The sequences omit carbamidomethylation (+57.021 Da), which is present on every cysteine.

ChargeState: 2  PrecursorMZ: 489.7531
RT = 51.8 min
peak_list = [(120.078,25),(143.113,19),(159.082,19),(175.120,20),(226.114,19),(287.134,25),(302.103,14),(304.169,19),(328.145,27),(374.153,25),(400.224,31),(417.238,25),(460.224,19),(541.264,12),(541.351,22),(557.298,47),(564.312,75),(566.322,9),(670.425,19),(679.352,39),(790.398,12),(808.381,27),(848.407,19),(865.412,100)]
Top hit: LGEDFLER
Confidence: 99%
Modifications: none; Error: +10.0 ppm; Explained intensity: 55%; Backbone bonds with an ion: 6 of 7; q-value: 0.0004; Order not fixed by the main ion series: L6-E7
What each peak is: 120.078 [F immonium], 175.120 [y(1)], 287.134 [y(2)-NH3], 400.224 [y(3)-NH3], 417.238 [y(3)], 564.312 [y(4)], 679.352 [y(5)], 808.381 [y(6)], 865.412 [y(7)]

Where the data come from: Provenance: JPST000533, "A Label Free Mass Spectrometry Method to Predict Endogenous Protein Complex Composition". The sample is from Arabidopsis thaliana. The protease here was trypsin.